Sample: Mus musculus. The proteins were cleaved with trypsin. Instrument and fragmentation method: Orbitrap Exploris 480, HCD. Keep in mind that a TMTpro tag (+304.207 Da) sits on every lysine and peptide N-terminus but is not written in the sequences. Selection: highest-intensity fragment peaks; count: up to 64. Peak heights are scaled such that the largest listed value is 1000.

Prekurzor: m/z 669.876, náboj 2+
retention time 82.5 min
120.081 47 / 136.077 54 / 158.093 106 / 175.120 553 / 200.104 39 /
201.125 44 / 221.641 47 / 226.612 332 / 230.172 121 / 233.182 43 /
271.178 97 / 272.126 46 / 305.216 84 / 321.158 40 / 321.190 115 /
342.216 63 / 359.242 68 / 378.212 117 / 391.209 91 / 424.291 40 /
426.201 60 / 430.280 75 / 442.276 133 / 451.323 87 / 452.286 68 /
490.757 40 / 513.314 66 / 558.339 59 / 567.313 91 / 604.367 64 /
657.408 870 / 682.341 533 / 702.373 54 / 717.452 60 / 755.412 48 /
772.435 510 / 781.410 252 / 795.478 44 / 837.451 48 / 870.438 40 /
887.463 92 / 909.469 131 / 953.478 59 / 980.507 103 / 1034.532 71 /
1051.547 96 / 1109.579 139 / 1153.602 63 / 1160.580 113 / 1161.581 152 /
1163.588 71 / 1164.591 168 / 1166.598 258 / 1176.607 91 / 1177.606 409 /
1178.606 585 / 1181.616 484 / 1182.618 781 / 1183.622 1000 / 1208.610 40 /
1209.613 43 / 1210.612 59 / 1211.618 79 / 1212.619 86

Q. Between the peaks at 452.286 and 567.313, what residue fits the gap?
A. The distance between the peaks is 115.027, which fits the residue mass of aspartate (D), 115.027.

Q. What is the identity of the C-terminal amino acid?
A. R, arginine.

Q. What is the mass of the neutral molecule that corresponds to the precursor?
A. In daltons, 1337.737, from (m/z − 1.00728) × 2.

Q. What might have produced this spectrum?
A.
#1 FDDVQAAIR - firm

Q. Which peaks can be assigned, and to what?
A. 657.408 -> y6, 175.120 -> y1, 682.341 -> b3, 772.435 -> y7, 781.410 -> b4, 909.469 -> b5, 378.212 -> y7-NH3++, 158.093 -> y1-NH3, 980.507 -> b6, 271.178 -> y2-NH3, 1051.547 -> b7, 887.463 -> y8, 567.313 -> b2, 305.216 -> whole tag, 430.280 -> y4, 452.286 -> b1, 359.242 -> y3, 342.216 -> y3-NH3, 558.339 -> y5, 755.412 -> y7-NH3, 120.081 -> immonium F, 870.438 -> y8-NH3, 424.291 -> a1

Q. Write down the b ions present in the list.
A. b1, b2, b3, b4, b5, b6 and b7.